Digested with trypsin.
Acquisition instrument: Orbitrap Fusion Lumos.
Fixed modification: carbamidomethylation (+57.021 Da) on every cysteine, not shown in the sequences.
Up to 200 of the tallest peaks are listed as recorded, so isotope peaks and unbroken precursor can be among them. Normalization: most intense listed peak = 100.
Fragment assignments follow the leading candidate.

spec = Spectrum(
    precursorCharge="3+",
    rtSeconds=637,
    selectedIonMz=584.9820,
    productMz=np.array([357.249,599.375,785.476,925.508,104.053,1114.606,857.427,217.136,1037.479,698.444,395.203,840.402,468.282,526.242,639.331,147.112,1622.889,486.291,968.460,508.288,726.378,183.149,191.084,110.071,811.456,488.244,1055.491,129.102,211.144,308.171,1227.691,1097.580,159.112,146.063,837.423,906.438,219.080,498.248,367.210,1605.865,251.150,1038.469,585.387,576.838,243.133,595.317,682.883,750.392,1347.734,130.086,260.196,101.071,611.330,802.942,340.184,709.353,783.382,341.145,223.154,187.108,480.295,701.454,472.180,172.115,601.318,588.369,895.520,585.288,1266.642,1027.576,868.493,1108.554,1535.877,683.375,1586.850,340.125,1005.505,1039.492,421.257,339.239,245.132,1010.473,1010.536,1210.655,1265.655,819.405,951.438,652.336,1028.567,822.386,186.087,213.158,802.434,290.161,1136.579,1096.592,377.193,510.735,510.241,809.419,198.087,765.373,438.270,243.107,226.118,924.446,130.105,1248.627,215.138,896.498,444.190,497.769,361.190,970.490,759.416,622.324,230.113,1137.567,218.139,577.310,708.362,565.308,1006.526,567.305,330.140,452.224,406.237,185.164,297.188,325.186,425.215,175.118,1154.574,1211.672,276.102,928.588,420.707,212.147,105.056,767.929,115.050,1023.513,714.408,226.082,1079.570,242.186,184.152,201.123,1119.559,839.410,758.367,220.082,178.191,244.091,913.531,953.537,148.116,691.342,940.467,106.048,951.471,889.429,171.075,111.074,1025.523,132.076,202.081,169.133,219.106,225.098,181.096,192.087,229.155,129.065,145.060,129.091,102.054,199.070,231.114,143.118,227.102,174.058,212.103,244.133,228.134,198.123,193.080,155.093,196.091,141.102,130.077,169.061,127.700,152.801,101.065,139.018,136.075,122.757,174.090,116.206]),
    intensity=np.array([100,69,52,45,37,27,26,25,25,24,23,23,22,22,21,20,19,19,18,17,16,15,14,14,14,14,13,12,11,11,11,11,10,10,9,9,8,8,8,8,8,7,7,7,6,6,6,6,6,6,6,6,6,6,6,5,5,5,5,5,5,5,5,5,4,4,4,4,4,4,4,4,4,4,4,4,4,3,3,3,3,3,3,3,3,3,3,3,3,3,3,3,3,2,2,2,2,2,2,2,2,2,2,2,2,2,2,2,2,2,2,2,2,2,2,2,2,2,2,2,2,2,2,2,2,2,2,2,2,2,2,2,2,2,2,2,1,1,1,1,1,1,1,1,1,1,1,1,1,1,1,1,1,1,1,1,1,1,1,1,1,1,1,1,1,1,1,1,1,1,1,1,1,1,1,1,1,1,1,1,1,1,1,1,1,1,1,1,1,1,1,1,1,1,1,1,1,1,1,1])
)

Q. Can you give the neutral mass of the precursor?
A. 1751.924 Da, which is the difference m/z − 1.00728 multiplied by 3.

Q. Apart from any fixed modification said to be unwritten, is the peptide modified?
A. The answer is no.

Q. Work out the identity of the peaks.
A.
mz,ion
101.071,imm Q
102.054,imm E
104.053,imm M
105.056,imm M isotope
110.071,imm H
111.074,imm H isotope
115.050,internal GG
129.102,y1-H2O
130.086,y1-NH3
130.105,y1-H2O isotope
145.060,internal SG
147.112,y1
148.116,y1 isotope
159.112,internal SV-CO
183.149,internal PI-CO
184.152,internal PI-CO isotope
185.164,internal VL-CO
186.087,internal GQ
187.108,internal SV
191.084,a2
192.087,a2 isotope
201.123,internal IS
202.081,internal SGG
211.144,internal PI
212.147,internal PI isotope
213.158,internal VL
215.138,internal LE-CO
219.080,b2
220.082,b2 isotope
223.154,internal LH-CO
227.102,internal EP
242.186,y2-H2O
243.107,internal GGQ
243.133,internal LE
251.150,internal LH
260.196,y2
276.102,b3
308.171,internal GLH
330.140,internal SGGQ
339.239,y3-H2O
340.184,internal LEP
357.249,y3
395.203,internal SGLH
420.707,b9^2
421.257,internal GLHI
468.282,y4-H2O
486.291,y4
498.248,a5
526.242,b5
599.375,y5
611.330,a6
639.331,b6
682.883,y13^2
698.444,y6
759.416,y15-NH3^2
765.373,b8-H2O
767.929,y15^2
783.382,b8
785.476,y7
802.942,y16-NH3^2
822.386,b9-H2O
840.402,b9
895.520,y8-H2O
913.531,y8
940.467,a10
951.438,b10-NH3
953.537,y9-NH3
968.460,b10
1027.576,y10
1037.479,b11-H2O
1038.469,b11-NH3
1055.491,b11
1096.592,y11-H2O
1097.580,y11-NH3
1114.606,y11
1210.655,y12-NH3
1227.691,y12
1347.734,y13-NH3

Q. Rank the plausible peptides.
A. MSGLHISGGQSVLEPIK [almost certain, 99%]

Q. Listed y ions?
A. y1, y2, y3, y4, y5, y6, y7, y8, y10, y11, y12, y13 and y15.

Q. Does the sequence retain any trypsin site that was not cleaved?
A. No missed cleavages.

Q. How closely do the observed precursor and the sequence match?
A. Error +0.1 ppm vs. calculated m/z 584.9819.

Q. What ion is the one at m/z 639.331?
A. Identity of m/z 639.331: b6 - the first 6 residues (MSGLHI), charge 1+.